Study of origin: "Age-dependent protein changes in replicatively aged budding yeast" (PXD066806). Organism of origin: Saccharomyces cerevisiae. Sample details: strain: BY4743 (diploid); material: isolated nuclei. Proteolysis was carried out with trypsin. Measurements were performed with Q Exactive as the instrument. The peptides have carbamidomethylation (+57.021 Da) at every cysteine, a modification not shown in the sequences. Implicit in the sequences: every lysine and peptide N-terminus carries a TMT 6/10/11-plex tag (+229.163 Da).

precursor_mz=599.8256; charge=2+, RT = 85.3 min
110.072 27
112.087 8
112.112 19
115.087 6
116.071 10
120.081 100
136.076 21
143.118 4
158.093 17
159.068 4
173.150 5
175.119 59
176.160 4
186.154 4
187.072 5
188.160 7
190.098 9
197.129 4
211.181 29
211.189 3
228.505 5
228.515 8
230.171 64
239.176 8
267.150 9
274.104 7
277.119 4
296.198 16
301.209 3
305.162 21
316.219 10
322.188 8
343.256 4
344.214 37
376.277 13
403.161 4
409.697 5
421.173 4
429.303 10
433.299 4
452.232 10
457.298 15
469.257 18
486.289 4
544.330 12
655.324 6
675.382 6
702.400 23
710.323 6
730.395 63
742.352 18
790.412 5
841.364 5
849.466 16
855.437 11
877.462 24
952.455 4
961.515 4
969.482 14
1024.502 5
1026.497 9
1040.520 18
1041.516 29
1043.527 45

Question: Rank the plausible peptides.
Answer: NISGEFFR
Probability correct: 99%

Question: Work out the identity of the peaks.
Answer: {"175.119": "y1", "322.188": "y2", "469.257": "y3", "655.324": "y5", "742.352": "y6", "855.437": "y7", "344.214": "b1", "457.298": "b2", "544.330": "b3", "730.395": "b5", "877.462": "b6", "158.093": "y1-NH3", "305.162": "y2-NH3", "452.232": "y3-NH3", "316.219": "a1", "429.303": "a2", "702.400": "a5", "849.466": "a6", "187.072": "int. GE", "274.104": "int. SGE", "277.119": "int. EF", "421.173": "int. SGEF", "112.087": "imm(R-NH3)", "120.081": "imm(F)", "230.171": "tag ion"}

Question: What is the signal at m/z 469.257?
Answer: Assignment for m/z 469.257: y3, i.e. the last 3 residues (FFR), charge 1+.

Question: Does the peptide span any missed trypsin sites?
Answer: No, none.

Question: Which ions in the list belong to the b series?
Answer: b1, b2, b3, b5 and b6.